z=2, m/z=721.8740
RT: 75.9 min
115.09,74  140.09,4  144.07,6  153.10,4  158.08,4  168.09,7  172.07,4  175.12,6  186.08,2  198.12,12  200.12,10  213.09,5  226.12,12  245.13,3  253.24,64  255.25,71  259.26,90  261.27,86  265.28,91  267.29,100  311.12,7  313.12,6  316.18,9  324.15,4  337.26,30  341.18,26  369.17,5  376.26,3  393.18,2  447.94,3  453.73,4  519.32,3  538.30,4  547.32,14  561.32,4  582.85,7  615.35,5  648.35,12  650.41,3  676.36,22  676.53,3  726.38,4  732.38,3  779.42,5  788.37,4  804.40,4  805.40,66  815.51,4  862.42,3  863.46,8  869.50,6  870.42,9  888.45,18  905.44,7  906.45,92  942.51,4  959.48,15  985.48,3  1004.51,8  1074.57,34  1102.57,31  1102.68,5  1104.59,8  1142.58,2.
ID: [TMTpro]-NQEETPVPQP [0.98]
Mods: a TMTpro tag on the N-terminus | Calculated mass: 1441.7374 Da | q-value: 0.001 | Observed mass: 1441.733 Da | Peptide ends: one end was not made by the enzyme
Peak identities: y2-H2O (226.12) | y3 (341.18) | a2 (519.32) | b2 (547.32) | b3 (676.36) | b4-NH3 (788.37) | b4 (805.40) | b5 (906.45) | a7 (1074.57) | b7 (1102.57)

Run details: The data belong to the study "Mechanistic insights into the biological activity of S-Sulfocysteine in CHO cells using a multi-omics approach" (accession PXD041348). Organism: Cricetulus griseus. Sample conditions: run type: fraction series; strain: CHO-K1 GS; material: cells; extract: tryptic peptides, high pH reversed-phase fraction; fraction: fraction 1. The protease used was trypsin. Instrument = timsTOF Pro.